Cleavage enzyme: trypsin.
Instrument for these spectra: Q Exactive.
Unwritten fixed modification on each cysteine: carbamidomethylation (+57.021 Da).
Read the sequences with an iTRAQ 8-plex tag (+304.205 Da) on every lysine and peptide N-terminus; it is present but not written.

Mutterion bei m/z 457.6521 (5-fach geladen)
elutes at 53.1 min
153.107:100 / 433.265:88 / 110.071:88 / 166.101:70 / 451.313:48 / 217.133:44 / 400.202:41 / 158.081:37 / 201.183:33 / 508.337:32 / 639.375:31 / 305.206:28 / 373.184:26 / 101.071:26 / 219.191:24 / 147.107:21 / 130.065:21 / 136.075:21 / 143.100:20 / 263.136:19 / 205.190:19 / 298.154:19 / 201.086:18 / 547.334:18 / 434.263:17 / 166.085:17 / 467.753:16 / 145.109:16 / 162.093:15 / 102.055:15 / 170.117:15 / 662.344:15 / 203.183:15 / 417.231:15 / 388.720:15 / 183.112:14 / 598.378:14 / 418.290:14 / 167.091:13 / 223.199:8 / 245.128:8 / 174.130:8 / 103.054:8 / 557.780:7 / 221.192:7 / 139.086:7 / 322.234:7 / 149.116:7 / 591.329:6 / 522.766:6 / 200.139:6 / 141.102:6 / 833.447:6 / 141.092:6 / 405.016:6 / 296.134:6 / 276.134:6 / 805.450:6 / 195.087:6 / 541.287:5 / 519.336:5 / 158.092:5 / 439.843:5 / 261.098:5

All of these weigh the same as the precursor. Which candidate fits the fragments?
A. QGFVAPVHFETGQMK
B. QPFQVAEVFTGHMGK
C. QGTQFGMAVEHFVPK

Pick B, QPFQVAEVFTGHMGK.

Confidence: very high
Assignments: 433.265 -> b1, 110.071 -> immonium H, 451.313 -> y1, 508.337 -> y2, 639.375 -> y3, 373.184 -> PFQ internal, 101.071 -> immonium Q, 467.753 -> y6++, 102.055 -> immonium E, 417.231 -> y5++, 388.720 -> y4++, 833.447 -> y5, 296.134 -> TGH internal, 805.450 -> b4, 541.287 -> y7++